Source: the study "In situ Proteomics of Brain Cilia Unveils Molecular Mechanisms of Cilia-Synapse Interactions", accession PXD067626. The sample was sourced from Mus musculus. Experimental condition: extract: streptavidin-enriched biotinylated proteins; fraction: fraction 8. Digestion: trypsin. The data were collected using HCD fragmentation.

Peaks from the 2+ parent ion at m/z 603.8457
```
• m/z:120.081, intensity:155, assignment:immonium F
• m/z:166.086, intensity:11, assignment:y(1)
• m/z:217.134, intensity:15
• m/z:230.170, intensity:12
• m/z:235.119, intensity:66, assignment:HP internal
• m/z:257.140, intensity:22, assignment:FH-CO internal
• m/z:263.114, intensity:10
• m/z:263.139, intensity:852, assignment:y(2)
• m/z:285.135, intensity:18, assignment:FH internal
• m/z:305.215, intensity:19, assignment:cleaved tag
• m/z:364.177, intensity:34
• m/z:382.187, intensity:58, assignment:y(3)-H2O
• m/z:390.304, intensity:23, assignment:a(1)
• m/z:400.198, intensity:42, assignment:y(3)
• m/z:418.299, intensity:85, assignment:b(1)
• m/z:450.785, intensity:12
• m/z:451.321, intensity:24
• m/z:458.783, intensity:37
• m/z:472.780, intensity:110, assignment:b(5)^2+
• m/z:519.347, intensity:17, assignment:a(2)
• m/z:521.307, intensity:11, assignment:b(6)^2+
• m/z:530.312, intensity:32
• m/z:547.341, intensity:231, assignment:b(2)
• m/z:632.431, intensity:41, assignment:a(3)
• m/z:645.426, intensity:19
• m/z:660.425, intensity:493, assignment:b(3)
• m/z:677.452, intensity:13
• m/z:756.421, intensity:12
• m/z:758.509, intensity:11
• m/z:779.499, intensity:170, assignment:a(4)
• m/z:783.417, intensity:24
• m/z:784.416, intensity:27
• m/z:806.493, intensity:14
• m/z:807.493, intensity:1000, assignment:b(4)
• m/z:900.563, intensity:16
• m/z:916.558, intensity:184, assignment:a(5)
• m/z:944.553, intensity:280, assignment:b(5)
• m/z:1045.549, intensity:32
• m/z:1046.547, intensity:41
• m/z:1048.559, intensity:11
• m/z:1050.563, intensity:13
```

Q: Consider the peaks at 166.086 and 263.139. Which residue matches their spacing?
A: A difference of 97.053 is observed; it matches proline (P), residue mass 97.053.

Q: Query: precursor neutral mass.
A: The expression (m/z − 1.00728) × 2 evaluates to 1205.677 Da.

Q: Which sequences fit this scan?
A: [+304.2071]-LELFHPF, very high, 99%

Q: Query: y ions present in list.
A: y1, y2 and y3.

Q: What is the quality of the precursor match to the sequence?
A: m/z (calc) = 603.8457; error = -0.1 ppm.

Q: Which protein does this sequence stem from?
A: Rho GTPase-activating protein 35 (Arhgap35, Q91YM2), residues 931 to 937.

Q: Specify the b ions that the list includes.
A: b1, b2, b3, b4, b5 and b6.